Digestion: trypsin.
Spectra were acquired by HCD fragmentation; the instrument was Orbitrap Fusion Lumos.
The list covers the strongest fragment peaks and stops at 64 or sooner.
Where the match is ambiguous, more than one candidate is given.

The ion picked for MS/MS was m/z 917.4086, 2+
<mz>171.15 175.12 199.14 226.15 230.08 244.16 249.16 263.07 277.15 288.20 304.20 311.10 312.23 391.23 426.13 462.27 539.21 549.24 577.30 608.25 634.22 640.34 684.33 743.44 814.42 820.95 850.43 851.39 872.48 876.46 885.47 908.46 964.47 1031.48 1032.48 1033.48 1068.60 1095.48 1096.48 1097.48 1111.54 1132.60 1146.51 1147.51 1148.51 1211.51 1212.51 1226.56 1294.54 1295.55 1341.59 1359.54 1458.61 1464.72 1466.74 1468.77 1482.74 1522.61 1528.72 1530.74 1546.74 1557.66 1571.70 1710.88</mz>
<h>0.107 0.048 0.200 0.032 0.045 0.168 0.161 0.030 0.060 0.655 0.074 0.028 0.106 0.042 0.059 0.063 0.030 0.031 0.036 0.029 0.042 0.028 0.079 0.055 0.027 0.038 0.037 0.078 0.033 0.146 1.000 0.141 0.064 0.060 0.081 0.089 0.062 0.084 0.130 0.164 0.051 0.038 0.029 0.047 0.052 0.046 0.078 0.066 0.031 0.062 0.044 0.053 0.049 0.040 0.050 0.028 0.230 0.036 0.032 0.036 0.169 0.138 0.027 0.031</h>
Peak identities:
249.16: a2
277.15: b2
608.25: b5
851.39: y7
964.47: y8
1111.54: y9
1226.56: b10
1341.59: y11
1557.66: y13
Proposed peptide: LYSEDDFLSRPEFTD
Confidence in the match: good, 90%
Modified residues: none
Elemental formula: C82H116N18O30
Calculated mass: 1832.8105 Da
Mass error: -4.3 ppm
Residues whose order the peaks leave open: L1-Y2, S3-E4, S9-R10, P11-D15